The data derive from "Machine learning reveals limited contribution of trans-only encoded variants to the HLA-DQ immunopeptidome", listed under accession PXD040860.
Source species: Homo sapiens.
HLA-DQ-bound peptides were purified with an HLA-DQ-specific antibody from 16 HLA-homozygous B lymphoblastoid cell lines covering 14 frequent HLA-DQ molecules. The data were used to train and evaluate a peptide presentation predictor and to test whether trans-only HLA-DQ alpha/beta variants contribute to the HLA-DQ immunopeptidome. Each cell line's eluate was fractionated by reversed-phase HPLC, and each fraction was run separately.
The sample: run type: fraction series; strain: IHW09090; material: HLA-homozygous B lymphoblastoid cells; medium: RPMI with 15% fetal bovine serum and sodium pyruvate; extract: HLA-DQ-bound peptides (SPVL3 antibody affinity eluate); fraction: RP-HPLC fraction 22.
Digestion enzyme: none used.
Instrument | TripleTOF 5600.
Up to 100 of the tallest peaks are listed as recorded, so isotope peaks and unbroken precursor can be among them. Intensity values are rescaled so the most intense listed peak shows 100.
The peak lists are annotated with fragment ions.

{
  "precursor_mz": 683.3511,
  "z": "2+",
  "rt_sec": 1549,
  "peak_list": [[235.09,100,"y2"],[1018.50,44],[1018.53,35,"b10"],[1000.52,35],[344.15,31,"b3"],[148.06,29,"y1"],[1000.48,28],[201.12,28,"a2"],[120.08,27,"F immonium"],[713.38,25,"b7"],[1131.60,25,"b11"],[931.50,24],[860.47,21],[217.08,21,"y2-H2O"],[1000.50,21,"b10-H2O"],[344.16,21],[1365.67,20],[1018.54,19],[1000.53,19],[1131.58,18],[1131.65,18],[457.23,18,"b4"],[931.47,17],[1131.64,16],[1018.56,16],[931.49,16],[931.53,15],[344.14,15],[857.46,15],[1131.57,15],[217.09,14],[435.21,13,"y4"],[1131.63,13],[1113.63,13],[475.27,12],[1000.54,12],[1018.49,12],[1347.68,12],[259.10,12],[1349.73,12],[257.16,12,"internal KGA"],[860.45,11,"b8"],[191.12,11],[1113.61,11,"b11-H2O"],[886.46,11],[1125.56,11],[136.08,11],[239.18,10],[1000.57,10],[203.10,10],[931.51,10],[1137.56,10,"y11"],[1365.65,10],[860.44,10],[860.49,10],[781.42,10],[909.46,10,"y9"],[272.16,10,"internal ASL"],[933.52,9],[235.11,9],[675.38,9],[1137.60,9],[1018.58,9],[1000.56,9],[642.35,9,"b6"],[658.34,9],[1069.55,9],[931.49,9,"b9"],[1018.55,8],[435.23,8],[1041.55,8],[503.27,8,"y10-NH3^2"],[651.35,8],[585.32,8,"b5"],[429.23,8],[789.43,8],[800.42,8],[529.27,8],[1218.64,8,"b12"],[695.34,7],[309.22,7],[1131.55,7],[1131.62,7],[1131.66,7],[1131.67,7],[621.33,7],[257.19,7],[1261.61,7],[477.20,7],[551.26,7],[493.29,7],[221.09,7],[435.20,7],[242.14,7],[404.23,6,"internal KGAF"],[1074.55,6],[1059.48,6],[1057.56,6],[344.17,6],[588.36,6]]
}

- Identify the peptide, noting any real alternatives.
  - LDDLKGAFASLSE (confidence 99%)

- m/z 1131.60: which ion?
  The identity of the m/z 1131.60 peak is b11: the first 11 residues (LDDLKGAFASL), charge 1+.

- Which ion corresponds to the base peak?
  It is y2 at m/z 235.09: the last 2 residues (SE), charge 1+.